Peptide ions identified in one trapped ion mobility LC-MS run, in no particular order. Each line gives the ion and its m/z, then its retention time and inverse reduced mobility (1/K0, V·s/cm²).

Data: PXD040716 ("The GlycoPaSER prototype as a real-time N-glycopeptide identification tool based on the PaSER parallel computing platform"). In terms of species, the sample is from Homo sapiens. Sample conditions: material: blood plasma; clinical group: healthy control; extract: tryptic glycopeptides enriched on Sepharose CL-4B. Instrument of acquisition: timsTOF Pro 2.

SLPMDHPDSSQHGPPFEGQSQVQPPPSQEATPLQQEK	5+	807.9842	13.1	0.950
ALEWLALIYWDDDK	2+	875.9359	24.3	1.147
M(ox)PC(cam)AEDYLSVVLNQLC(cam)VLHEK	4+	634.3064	23.3	0.866
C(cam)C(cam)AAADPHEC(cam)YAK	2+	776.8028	0.7	1.019
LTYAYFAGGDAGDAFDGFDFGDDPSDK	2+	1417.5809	19.9	1.298
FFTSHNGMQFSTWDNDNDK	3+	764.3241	14.9	0.887